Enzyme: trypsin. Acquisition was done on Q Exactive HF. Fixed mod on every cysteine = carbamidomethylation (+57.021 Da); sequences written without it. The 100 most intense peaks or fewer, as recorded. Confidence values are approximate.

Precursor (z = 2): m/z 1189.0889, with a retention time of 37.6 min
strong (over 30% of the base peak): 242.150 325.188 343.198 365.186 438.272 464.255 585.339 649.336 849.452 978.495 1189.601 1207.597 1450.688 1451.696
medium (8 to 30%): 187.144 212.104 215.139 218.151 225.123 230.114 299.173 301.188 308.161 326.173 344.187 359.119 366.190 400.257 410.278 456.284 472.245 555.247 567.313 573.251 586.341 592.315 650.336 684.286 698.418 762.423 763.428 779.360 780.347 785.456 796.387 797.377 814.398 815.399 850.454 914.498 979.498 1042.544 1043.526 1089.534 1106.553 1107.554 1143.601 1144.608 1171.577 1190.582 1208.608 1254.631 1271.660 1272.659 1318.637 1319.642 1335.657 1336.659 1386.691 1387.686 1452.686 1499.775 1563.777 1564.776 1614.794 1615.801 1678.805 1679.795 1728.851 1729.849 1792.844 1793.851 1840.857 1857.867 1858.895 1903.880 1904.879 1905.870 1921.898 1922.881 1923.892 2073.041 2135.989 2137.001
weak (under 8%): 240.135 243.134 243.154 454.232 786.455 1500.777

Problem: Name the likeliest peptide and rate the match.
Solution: IQTIENDLDQTQESLGQVM(+15.99)AK (prob. 0.99)

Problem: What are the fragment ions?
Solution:
  218.151 y2
  365.186 y3
  464.255 y4
  592.315 y5
  649.336 y6
  762.423 y7
  849.452 y8
  978.495 y9
  1106.553 y10
  1207.597 y11
  1335.657 y12
  1450.688 y13
  1563.777 y14
  1678.805 y15
  1792.844 y16
  1921.898 y17
  242.150 b2
  343.198 b3
  456.284 b4
  814.398 b7
  1728.851 b15
  301.188 y3-CH4SO
  400.257 y4-CH4SO
  585.339 y6-CH4SO
  698.418 y7-CH4SO
  785.456 y8-CH4SO
  914.498 y9-CH4SO
  1089.534 y10-NH3
  1143.601 y11-CH4SO
  1271.660 y12-CH4SO
  1318.637 y12-NH3
  1386.691 y13-CH4SO
  1499.775 y14-CH4SO
  1614.794 y15-CH4SO
  1903.880 y17-H2O
  1904.879 y17-NH3
  225.123 b2-NH3
  325.188 b3-H2O
  326.173 b3-NH3
  438.272 b4-H2O
  567.313 b5-H2O
  796.387 b7-H2O
  797.377 b7-NH3
  187.144 internal TI-CO
  212.104 internal QT-H2O
  215.139 internal TI
  230.114 internal QT
  243.134 internal IE
  299.173 internal LGQ
  359.119 internal END
  472.245 internal QTIE
  243.154 b2 M+1
  366.190 y3 M+1
  586.341 y6-CH4SO M+1
  650.336 y6 M+1
  763.428 y7 M+1
  786.455 y8-CH4SO M+1
  815.399 b7 M+1
  850.454 y8 M+1
  979.498 y9 M+1
  1107.554 y10 M+1
  1144.608 y11-CH4SO M+1
  1208.608 y11 M+1
  1272.659 y12-CH4SO M+1
  1319.642 y12-NH3 M+1
  1336.659 y12 M+1
  1387.686 y13-CH4SO M+1
  1451.696 y13 M+1
  1500.777 y14-CH4SO M+1
  1564.776 y14 M+1
  1615.801 y15-CH4SO M+1
  1679.795 y15 M+1
  1729.849 b15 M+1
  1793.851 y16 M+1
  1905.870 y17-NH3 M+1

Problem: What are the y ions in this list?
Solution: y2, y3, y4, y5, y6, y7, y8, y9, y10, y11, y12, y13, y14, y15, y16 and y17.

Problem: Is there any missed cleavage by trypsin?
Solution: There are none.

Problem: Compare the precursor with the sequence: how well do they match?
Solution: The error is +6.5 ppm relative to the theoretical m/z of 1189.0812.